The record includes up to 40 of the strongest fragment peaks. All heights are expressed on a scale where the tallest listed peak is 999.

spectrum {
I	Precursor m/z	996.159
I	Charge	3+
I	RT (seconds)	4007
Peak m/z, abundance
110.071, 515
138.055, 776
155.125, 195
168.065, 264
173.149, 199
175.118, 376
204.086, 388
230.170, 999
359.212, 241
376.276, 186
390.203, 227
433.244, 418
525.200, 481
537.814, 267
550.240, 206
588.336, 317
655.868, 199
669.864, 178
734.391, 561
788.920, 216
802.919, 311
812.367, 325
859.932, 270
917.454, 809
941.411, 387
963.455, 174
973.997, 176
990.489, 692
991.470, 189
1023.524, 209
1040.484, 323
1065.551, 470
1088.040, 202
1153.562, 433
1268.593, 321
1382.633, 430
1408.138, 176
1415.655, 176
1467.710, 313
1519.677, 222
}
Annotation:
175.118	y1 +R
390.203	y3 +NT
550.240	y4 +C[Carbamidomethyl]
812.367	y6 +YV
941.411	y7 +E
1040.484	y8 +V
1153.562	y9 +L
1268.593	y10 +D
1382.633	y11 +N
1519.677	y12 +H
359.212	b1 +[TMT6plex]-E
537.814	b5++
588.336	b6++ +T
669.864	b7++ +Y
734.391	b8++ +E
802.919	b9++ +H
859.932	b10++ +N
917.454	b11++ +D
973.997	b12++ +L
1023.524	b13++ +V
1088.040	b14++ +E
990.489	parent-NH3+++
110.071	immonium H
230.170	cleaved tag
Top candidate: [TMT6plex]-ETQK[TMT6plex]ETYEHNDLVEYVC[Carbamidomethyl]NTR (prob. 0.99)
Mods: a TMT 6/10/11-plex tag on the N-terminus, a TMT 6/10/11-plex tag on K4 and carbamidomethylation on C17
Formula: C122[13C]8H202N32[15N]2O44S
Intensity explained: 65%
Backbone bonds with an ion: 14 of 19
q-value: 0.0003
Protein: Complement factor H (CFH, A0A8C0S2A6)
Protein positions: 639-658
Residues whose order the peaks leave open: T2-E5, Y15-V16, N18-T19

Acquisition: Taxon: Canis lupus familiaris. CSF proteins (35 µg) reduced, alkylated, acetone-precipitated, trypsin-digested, TMT 10-plex labelled with pooled internal standard (131); nano-LC on 50 cm PepMap C18, 120 min gradient, Q Exactive Plus positive DDA Top8. Experimental condition: material: cerebrospinal fluid; multiplexed groups: intervertebral disc herniation and healthy control, with pooled internal standard. Proteolysis: trypsin. Run on Q Exactive Plus.